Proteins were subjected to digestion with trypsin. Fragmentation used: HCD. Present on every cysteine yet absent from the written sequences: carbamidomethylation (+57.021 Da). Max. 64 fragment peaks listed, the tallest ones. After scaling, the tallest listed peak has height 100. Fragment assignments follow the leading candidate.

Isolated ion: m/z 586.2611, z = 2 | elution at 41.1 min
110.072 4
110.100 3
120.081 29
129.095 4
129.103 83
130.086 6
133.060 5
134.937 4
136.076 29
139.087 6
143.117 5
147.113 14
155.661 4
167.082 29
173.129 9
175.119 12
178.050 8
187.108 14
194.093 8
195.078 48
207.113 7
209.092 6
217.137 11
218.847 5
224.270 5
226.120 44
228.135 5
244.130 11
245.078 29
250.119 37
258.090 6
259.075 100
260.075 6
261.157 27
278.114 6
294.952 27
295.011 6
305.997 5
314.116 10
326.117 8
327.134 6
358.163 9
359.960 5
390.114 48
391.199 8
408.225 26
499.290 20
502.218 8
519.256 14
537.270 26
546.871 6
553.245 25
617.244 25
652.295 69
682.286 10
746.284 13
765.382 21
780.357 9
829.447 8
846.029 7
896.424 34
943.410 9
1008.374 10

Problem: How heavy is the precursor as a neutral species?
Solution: 1170.508 Da, i.e. (m/z − 1.00728) × 2.

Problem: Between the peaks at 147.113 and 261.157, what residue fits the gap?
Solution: Here the gap is 114.044, a match for asparagine (N) with its residue mass of 114.043.

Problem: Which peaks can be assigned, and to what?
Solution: immonium F = 120.081 | y1-H2O = 129.103 | y1-NH3 = 130.086 | y1 = 147.113 | y2-NH3 = 244.130 | internal-DE = 245.078 | b2-H2O = 258.090 | b2-NH3 = 259.075 | y2 = 261.157 | internal-IDE = 358.163 | b3-NH3 = 390.114 | y3-NH3 = 391.199 | y3 = 408.225 | b4-H2O = 502.218 | y4-H2O = 519.256 | y4 = 537.270 | b5-H2O = 617.244 | y5 = 652.295 | b6-H2O = 746.284 | y6 = 765.382 | y7 = 896.424 | b8-NH3 = 1008.374

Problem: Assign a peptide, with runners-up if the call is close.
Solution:
#1 QM[+15.9949]MIDEFNK - 99%

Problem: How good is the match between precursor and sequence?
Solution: m/z calculated: 586.2597. Resulting error: +2.3 ppm.